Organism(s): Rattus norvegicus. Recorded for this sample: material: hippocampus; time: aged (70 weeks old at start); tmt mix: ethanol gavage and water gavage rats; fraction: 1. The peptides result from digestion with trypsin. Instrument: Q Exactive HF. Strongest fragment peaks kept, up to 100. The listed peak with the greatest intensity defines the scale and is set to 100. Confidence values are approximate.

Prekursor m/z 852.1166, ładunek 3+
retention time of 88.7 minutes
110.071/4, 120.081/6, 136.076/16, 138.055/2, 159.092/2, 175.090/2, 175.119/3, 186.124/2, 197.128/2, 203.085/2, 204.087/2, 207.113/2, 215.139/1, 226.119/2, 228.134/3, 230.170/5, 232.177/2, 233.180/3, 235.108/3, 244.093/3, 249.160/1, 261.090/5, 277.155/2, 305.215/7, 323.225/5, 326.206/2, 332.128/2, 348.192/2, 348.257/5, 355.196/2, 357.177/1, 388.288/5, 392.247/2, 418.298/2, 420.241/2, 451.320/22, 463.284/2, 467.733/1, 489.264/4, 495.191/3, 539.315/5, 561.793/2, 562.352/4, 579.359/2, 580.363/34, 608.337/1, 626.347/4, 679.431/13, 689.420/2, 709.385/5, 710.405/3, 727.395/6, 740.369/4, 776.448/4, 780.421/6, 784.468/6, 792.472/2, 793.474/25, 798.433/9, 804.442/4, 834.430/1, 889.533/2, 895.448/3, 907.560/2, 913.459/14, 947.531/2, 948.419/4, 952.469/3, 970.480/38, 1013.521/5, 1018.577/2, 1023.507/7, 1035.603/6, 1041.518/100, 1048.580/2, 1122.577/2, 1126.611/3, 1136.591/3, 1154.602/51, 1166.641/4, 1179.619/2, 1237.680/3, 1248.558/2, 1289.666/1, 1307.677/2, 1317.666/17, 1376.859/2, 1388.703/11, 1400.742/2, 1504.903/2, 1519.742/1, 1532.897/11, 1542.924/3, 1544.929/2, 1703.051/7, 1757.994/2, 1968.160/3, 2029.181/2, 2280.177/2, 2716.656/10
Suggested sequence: [TMTpro]-SFSTADGAIYAMEINVEK[TMTpro], confident, 99%
Modified residues: a TMTpro tag on the N-terminus and a TMTpro tag on K18; Molecular formula: C101[13C]14H182N22[15N]4O36S; Theoretical neutral mass: 2553.3282 Da; Mass error: -0.1 ppm; Cleavages seen: 16 of 17; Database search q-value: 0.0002; Measured neutral mass: 2553.328 Da; Order taken from the database: E13-I14
Matched peaks: 120.08 (immonium F) | 136.08 (immonium Y) | 175.09 (int AM-CO) | 203.09 (int AM) | 207.11 (int FS-CO) | 228.13 (int IN) | 235.11 (int FS) | 244.09 (int ADG) | 249.16 (int IY-CO) | 261.09 (int ME) | 277.16 (int IY) | 305.22 (intact tag) | 332.13 (int AME) | 348.19 (int AIY) | 357.18 (int EIN) | 392.25 (b1+) | 451.32 (y1+) | 495.19 (int YAME) | 539.32 (b2+) | 562.35 (y2-H2O+) | 580.36 (y2+) | 608.34 (b3-H2O+) | 626.35 (b3+) | 679.43 (y3+) | 709.39 (b4-H2O+) | 727.40 (b4+) | 776.45 (y4-NH3+) | 780.42 (b5-H2O+) | 793.47 (y4+) | 798.43 (b5+) | 889.53 (y5-NH3+) | 895.45 (b6-H2O+) | 913.46 (b6+) | 952.47 (b7-H2O+) | 970.48 (b7+) | 1013.52 (a8+) | 1018.58 (y6-NH3+) | 1023.51 (b8-H2O+) | 1035.60 (y6+) | 1041.52 (b8+) | 1126.61 (a9+) | 1136.59 (b9-H2O+) | 1154.60 (b9+) | 1166.64 (y7+) | 1237.68 (y8+) | 1289.67 (a10+) | 1317.67 (b10+) | 1388.70 (b11+) | 1400.74 (y9+) | 1519.74 (b12+)